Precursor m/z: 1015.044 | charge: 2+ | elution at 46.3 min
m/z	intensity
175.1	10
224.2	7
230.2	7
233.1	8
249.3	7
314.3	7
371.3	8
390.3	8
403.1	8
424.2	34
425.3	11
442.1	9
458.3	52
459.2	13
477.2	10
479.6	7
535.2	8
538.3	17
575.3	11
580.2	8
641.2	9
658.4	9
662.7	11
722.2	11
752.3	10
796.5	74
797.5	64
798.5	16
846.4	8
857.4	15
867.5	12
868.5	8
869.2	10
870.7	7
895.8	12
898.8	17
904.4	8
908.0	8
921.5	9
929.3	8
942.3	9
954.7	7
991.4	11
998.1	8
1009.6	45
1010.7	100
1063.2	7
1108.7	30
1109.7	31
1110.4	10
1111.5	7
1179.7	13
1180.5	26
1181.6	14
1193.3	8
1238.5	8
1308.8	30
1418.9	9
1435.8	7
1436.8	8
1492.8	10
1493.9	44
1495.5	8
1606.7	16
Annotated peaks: 175.1 y1, 458.3 y4, 796.5 y7, 1009.6 y10, 1108.7 y11, 1179.7 y12, 1435.8 y14, 1492.8 y15, 424.2 b3, 722.2 b6, 921.5 b8, 904.4 b8-17, 249.3 a2, 425.3 b3 13C, 459.2 y4 13C, 1436.8 y14 13C
Rank 1: YLM[+15.9949]LGQQAVGGVPIQPSVR [confident, 99%]
Modifications: oxidation on M3; Formula: C90H149N25O26S; Calculated mass: 2028.0826 Da; Backbone bonds with an ion: 10 of 18; From protein: Centrosomal protein of 85 kDa-like (CEP85L, Q5SZL2); Position in protein: 277-295; Species: Homo sapiens; Neutral mass: 2028.073 Da; Stretches of unproven order: Y1-M3, G10-V12, P13-Q15, P16-V18

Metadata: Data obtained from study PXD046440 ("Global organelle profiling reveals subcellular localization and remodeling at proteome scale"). Species in the dataset: Homo sapiens and Human coronavirus OC43. Sample conditions: strain: HEK293; material: cells. Peptides were produced with trypsin as the protease. Setup: Orbitrap Fusion Lumos, HCD. Fragments were measured at unit resolution, so match them within 0.5 m/z.